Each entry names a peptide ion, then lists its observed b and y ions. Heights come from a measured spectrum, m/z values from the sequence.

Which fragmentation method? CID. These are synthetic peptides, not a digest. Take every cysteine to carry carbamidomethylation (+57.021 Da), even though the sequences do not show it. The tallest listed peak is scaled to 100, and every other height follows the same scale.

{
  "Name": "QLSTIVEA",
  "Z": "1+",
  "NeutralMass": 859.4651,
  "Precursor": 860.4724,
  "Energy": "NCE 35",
  "ions": [[771.425, 100, "b7"], [642.382, 37, "b6"], [543.314, 22, "b5"], [619.330, 7, "y6"], [430.230, 4, "b4"], [532.298, 3, "y5"], [329.182, 2, "b3"], [431.250, 2, "y4"]]
}

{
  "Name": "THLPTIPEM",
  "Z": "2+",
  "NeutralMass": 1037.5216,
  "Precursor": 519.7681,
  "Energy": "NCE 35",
  "ions": [[376.154, 100, "y3"], [663.382, 98, "b6"], [889.478, 10, "b8"], [445.243, 6, "b8(2+)"], [352.198, 2, "b3"], [489.238, 2, "y4"], [760.435, 2, "b7"], [279.101, 1, "y2"], [380.721, 1, "b7(2+)"], [687.338, 1, "y6"]]
}

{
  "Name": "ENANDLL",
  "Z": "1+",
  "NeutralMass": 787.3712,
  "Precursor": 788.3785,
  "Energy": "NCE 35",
  "ions": [[657.284, 100, "b6"], [544.200, 18, "b5"], [545.293, 8, "y5"], [429.173, 4, "b4"], [474.256, 3, "y4"], [659.336, 2, "y6"]]
}

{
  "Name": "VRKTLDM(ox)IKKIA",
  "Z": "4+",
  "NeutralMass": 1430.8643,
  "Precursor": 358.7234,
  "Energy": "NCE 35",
  "ions": [[384.272, 100, "b3"], [474.283, 84, "y8(2+)"], [448.279, 61, "b11(3+)"], [350.207, 53, "y9(3+)"], [417.741, 53, "y7(2+)"], [410.585, 18, "b10(3+)"], [192.640, 12, "b3(2+)"], [524.807, 12, "y9(2+)"], [243.163, 10, "b4(2+)"], [316.525, 10, "y8(3+)"], [444.939, 10, "y11(3+)"], [256.177, 8, "b2"], [331.234, 8, "y3"], [128.762, 6, "b3(3+)"], [325.188, 6, "b8(3+)"], [430.737, 6, "b7(2+)"], [551.326, 6, "b9(2+)"], [615.374, 6, "b10(2+)"], [286.710, 4, "y5(2+)"], [299.705, 4, "b5(2+)"], [459.329, 4, "y4"], [487.279, 4, "b8(2+)"], [203.139, 2, "y2"], [392.906, 2, "y10(3+)"]]
}

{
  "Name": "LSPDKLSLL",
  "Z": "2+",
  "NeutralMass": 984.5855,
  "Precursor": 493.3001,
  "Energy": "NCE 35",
  "ions": [[393.242, 100, "y7(2+)"], [785.477, 26, "y7"], [201.123, 9, "b2"], [413.203, 6, "b4"], [427.753, 5, "b8(2+)"], [854.498, 3, "b8"], [436.758, 2, "y8(2+)"]]
}

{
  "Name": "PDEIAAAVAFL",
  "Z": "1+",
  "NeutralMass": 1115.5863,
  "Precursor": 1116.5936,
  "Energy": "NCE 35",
  "ions": [[985.499, 100, "b10"], [838.430, 79, "b9"], [767.393, 49, "b8"], [668.325, 25, "b7"], [455.214, 9, "b4"], [597.288, 8, "b6"], [526.251, 7, "b5"], [342.130, 2, "b3"], [591.350, 2, "y6"]]
}

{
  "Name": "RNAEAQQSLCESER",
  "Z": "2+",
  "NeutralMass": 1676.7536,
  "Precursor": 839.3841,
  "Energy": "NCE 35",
  "ions": [[1207.537, 100, "y10"], [1287.575, 88, "b11"], [793.351, 69, "y6"], [1503.649, 69, "b13"], [471.231, 53, "b4"], [998.501, 53, "b9"], [391.194, 47, "y3"], [1521.660, 44, "y13"], [798.385, 41, "b7"], [670.327, 31, "b6"], [880.383, 28, "y7"], [1158.532, 25, "b10"], [1407.617, 25, "y12"], [885.417, 22, "b8"], [1008.441, 19, "y8"], [443.212, 16, "b8(2+)"], [680.267, 16, "y5"], [1136.500, 16, "y9"], [542.268, 12, "b5"], [520.236, 9, "y4"], [1336.580, 9, "y11"], [1374.607, 9, "b12"], [342.188, 6, "b3"], [271.151, 3, "b2"]]
}

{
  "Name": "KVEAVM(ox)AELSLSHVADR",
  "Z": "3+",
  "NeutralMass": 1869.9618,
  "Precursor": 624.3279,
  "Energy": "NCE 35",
  "ions": [[871.941, 100, "y16(2+)"], [822.406, 88, "y15(2+)"], [597.310, 77, "y5"], [848.932, 59, "b16(2+)"], [684.342, 46, "y6"], [797.426, 39, "y7"], [884.458, 27, "y8"], [757.885, 25, "y14(2+)"], [460.251, 21, "y4"], [499.275, 20, "y9(2+)"], [361.183, 18, "y3"], [672.832, 18, "y12(2+)"], [722.367, 18, "y13(2+)"], [755.900, 16, "b14(2+)"], [874.434, 16, "b8"], [442.733, 14, "y8(2+)"], [599.315, 12, "y11(2+)"], [674.354, 12, "b6"], [527.319, 11, "b5"], [537.779, 11, "b10(2+)"], [563.796, 11, "y10(2+)"], [706.366, 11, "b13(2+)"], [299.159, 9, "y5(2+)"], [745.391, 7, "b7"], [791.419, 7, "b15(2+)"], [987.518, 7, "b9"], [997.543, 7, "y9"], [228.171, 5, "b2"], [342.675, 5, "y6(2+)"], [357.213, 5, "b3"], [399.217, 5, "y7(2+)"], [437.721, 5, "b8(2+)"], [494.263, 5, "b9(2+)"], [594.321, 5, "b11(2+)"], [1074.550, 5, "b10"], [1126.585, 5, "y10"], [290.146, 4, "y2"], [428.250, 4, "b4"], [1187.634, 4, "b11"], [1274.666, 4, "b12"], [337.681, 2, "b6(2+)"], [637.837, 2, "b12(2+)"], [1197.622, 2, "y11"]]
}

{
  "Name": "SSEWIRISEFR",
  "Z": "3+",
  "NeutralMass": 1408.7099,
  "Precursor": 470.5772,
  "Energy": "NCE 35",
  "ions": [[618.330, 100, "y9(2+)"], [553.809, 43, "y8(2+)"], [460.769, 32, "y7(2+)"], [661.846, 14, "y10(2+)"], [404.227, 12, "y6(2+)"], [451.230, 9, "y3"], [175.071, 8, "b2"], [322.187, 7, "y2"], [380.193, 6, "b6(2+)"], [538.262, 6, "y4"], [603.277, 4, "b5"], [651.346, 4, "y5"], [304.114, 3, "b3"], [490.193, 3, "b4"], [226.119, 2, "y3(2+)"], [436.735, 2, "b7(2+)"], [544.772, 2, "b9(2+)"], [759.378, 2, "b6"], [326.177, 1, "y5(2+)"]]
}

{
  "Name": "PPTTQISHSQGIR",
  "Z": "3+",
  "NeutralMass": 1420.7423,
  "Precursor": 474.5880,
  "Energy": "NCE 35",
  "ions": [[662.852, 100, "y12(2+)"], [560.315, 51, "y5"], [614.326, 29, "y11(2+)"], [697.374, 18, "y6"], [431.725, 16, "b8(2+)"], [563.802, 16, "y10(2+)"], [175.119, 14, "y1"], [349.191, 14, "y6(2+)"], [638.351, 14, "b6"], [345.224, 12, "y3"], [525.267, 12, "b5"], [725.383, 12, "b7"], [784.406, 10, "y7"], [392.707, 8, "y7(2+)"], [449.249, 6, "y8(2+)"], [513.278, 6, "y9(2+)"], [567.781, 6, "b11(2+)"], [624.323, 6, "b12(2+)"], [539.270, 4, "b10(2+)"], [195.113, 2, "b2"]]
}

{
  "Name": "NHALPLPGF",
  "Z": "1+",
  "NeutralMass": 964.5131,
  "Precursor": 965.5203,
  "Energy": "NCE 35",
  "ions": [[646.367, 100, "b6"], [436.230, 88, "b4"], [530.297, 55, "y5"], [320.160, 45, "y3"], [800.441, 38, "b8"], [323.146, 37, "b3"], [643.381, 32, "y6"], [533.283, 14, "b5"], [851.477, 10, "y8"], [743.420, 5, "b7"], [714.419, 4, "y7"], [433.245, 2, "y4"]]
}

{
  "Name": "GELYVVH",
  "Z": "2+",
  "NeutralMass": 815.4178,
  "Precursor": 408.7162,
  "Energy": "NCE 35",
  "ions": [[630.361, 100, "y5"], [517.277, 72, "y4"], [187.071, 44, "b2"], [300.155, 31, "b3"], [315.684, 22, "y5(2+)"], [354.214, 18, "y3"], [463.219, 9, "b4"], [255.145, 7, "y2"], [562.287, 4, "b5"], [156.077, 2, "y1"], [380.205, 2, "y6(2+)"], [661.356, 2, "b6"]]
}